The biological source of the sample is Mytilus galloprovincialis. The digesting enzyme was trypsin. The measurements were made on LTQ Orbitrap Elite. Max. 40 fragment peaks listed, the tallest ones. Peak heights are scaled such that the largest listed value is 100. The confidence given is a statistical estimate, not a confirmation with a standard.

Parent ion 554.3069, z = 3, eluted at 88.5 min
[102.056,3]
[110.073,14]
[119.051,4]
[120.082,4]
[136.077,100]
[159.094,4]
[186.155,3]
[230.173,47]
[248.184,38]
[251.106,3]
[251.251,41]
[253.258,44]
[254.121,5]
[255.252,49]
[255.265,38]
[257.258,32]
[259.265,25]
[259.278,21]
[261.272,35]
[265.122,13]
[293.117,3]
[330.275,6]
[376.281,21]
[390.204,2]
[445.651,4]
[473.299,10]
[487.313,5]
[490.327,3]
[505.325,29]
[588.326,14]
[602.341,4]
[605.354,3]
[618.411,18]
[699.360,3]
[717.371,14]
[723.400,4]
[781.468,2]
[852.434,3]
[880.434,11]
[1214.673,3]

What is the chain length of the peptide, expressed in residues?
9 residues.

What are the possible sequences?
YEDK[+229.1629]DYLEK[+229.1629], 0.99

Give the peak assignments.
{"102.056": "immonium E", "136.077": "immonium Y", "230.173": "cleaved tag", "265.122": "a2", "293.117": "b2", "376.281": "y1", "487.313": "y2-H2O", "505.325": "y2", "588.326": "internal DK[+229.1629]D", "602.341": "internal EDK[+229.1629]", "618.411": "y3", "717.371": "internal EDK[+229.1629]D", "781.468": "y4", "880.434": "b5"}

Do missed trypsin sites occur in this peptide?
n = 1; after K4.

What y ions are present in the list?
y1, y2, y3 and y4.

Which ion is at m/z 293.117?
That peak, m/z 293.117, is b2: the first 2 residues (YE), charge 1+.

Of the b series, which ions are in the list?
b2 and b5.